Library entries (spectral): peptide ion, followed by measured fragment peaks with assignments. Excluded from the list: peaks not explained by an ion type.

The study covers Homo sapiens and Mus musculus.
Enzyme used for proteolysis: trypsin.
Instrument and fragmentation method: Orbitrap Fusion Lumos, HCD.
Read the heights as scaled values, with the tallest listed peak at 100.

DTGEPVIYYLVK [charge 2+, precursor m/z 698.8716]
- [147.1129,6] <y1>
- [159.0765,2] <int. TG>
- [169.1337,8] <int. PV-CO>
- [187.0715,14] <int. GE>
- [189.0871,18] <a2>
- [197.1286,8] <int. PV>
- [199.0715,10] <b2-H2O>
- [217.0822,16] <b2>
- [227.1029,3] <int. EP>
- [246.1815,3] <y2>
- [256.0931,31] <b3-H2O>
- [274.1039,7] <b3>
- [310.2131,6] <int. PVI>
- [359.2659,3] <y3>
- [375.1515,8] <a4>
- [385.1359,5] <b4-H2O>
- [403.1464,11] <b4>
- [440.2184,5] <int. IYY>
- [473.2766,5] <int. PVIY>
- [497.8030,24] <y8^2>
- [522.3293,8] <y4>
- [539.2871,3] <int. VIYY>
- [636.3396,9] <int. PVIYY>
- [685.3924,14] <y5>
- [749.4235,13] <int. PVIYYL>
- [798.4762,20] <y6>
- [897.5443,7] <y7>
- [994.5964,100] <y8>
- [1123.6384,2] <y9>
- [1180.6597,15] <y10>
Conf.: 0.99

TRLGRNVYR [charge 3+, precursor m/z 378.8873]
- [158.0922,12] <y1-NH3>
- [175.1187,68] <y1>
- [214.1187,7] <int. NV>
- [241.1292,42] <b2-NH3>
- [258.1565,18] <b2>
- [292.6849,20] <b5^2>
- [321.1549,17] <y2-NH3>
- [327.2148,7] <int. RLG>
- [338.1821,63] <y2>
- [345.2047,12] <y8^3>
- [349.7063,30] <b6^2>
- [373.2139,9] <precursor-NH3^3>
- [382.7113,26] <y6^2>
- [399.2409,18] <b7^2>
- [428.2606,12] <b4>
- [437.2507,43] <y3>
- [439.2537,100] <y7^2>
- [480.7719,15] <b8^2>
- [508.7914,38] <y8-NH3^2>
- [534.2673,21] <y4-NH3>
- [551.2936,42] <y4>
- [567.3353,13] <b5-NH3>
- [681.3795,28] <b6-NH3>
- [747.3875,16] <y6-NH3>
Conf.: 0.99